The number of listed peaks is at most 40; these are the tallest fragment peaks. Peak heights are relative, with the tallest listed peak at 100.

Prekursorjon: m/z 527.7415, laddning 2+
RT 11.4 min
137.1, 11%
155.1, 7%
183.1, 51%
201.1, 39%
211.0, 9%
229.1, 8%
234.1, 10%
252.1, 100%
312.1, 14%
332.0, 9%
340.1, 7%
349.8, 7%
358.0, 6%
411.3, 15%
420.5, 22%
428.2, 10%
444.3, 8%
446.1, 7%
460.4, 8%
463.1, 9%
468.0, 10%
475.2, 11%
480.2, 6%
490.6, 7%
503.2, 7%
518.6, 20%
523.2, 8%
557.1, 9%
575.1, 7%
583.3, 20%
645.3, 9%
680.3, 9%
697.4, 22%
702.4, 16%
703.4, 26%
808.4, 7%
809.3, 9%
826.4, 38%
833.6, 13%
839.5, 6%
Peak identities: {"y1-H2O": 137.1, "y1": 155.1, "a2": 201.1, "b2-H2O": 211.0, "b2": 229.1, "y2-H2O": 234.1, "y2": 252.1, "b3-H2O": 340.1, "b3": 358.0, "precursor-H2O²⁺": 518.6, "y5": 583.3, "y6-NH3": 680.3, "y6": 697.4, "y7-H2O": 808.4, "y7-NH3": 809.3, "y7": 826.4}
Peptide: EVENSEDPK[Label:13C(6)15N(2)]
Reliability: confident, 99%
Modifications: a heavy SILAC label on K9
Elemental formula: C36[13C]6H67N9[15N]2O20
Calculated monoisotopic mass: 1053.4706 Da
Intensity explained: 52%
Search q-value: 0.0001
Protein: Vinculin (VCL, P18206)
Residues the ladder does not order: E1-V2, S5-D7

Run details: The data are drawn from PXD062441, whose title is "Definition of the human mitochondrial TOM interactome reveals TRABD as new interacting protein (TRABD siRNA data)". Derived from Homo sapiens. Sample conditions: strain: HEK293 Flp-In T-REx; material: whole cell lysate; medium: SILAC DMEM high glucose with 10% dialyzed FBS; time: 72 h after siRNA transfection; silac mix: TRABD siRNA versus non-targeting siRNA. Digested with trypsin. These are HCD spectra acquired on Orbitrap Ascend. MS2 resolution: low (0.5 m/z tolerance).